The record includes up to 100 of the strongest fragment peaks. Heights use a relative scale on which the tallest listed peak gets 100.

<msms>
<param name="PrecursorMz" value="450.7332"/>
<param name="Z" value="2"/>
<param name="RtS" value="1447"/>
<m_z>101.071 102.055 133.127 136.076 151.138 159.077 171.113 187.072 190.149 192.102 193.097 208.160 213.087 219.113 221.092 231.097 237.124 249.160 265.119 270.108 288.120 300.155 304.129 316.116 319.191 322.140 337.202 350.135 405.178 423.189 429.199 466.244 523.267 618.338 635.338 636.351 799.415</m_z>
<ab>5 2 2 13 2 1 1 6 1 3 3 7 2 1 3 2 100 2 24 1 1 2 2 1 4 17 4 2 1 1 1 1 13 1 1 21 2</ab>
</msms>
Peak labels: {"151.138": "y1", "208.160": "y2", "337.202": "y3", "466.244": "y4", "523.267": "y5", "636.351": "y6", "799.415": "y7", "265.119": "b2", "133.127": "y1-18", "190.149": "y2-18", "319.191": "y3-18", "618.338": "y6-18", "237.124": "a2", "159.077": "int GE-28", "171.113": "int LG", "187.072": "int GE", "300.155": "int LGE", "316.116": "int GEE", "429.199": "int LGEE", "102.055": "E immonium", "136.076": "Y immonium"}
Proposed sequence: TYLGEEGK(+4) (prob. 99%)
Precursor error: -2.2 ppm
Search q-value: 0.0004
Organism: Homo sapiens
Neutral mass: 899.452 Da

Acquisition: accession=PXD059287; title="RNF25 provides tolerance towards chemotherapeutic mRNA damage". Organism of origin: Homo sapiens. Sample conditions: strain: HAP1; material: cells; dose: 5 µM; time: 4 hours; extract: diGly (ubiquitin remnant) peptide enrichment. Cleaved with trypsin. Instrument and fragmentation method: Q Exactive Plus, HCD.